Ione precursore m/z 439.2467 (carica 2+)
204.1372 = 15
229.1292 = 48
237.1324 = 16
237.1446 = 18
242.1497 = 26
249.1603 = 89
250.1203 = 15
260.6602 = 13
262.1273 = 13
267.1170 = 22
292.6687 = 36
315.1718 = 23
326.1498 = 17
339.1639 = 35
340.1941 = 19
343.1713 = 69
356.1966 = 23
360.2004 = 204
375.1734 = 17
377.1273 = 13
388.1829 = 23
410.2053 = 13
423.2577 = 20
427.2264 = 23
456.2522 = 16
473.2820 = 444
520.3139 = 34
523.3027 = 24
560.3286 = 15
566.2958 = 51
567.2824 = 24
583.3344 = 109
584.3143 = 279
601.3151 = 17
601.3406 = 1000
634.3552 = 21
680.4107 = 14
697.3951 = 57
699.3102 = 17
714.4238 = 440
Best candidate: YLQINAR
Probability correct: 0.99
Modified residues: none | Monoisotopic mass: 876.4818 Da | Error: -3.3 ppm | Matched intensity: 81% | Organism: Caulobacter vibrioides
Labelled peaks: 229.1292 is y2-NH3; 237.1446 is y4²⁺; 242.1497 is internal LQ; 249.1603 is a2; 343.1713 is y3-NH3; 360.2004 is y3; 388.1829 is b3-NH3; 427.2264 is internal QINA; 456.2522 is y4-NH3; 473.2820 is y4; 584.3143 is y5-NH3; 601.3406 is y5; 697.3951 is y6-NH3; 714.4238 is y6

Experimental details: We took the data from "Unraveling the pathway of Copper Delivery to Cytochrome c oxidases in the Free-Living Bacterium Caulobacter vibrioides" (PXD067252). The sample under study is from Caulobacter vibrioides NA1000. Sample details: strain: NA1000; material: whole cells. Enzymatic digestion was performed using trypsin. The peptides were measured on timsTOF Pro.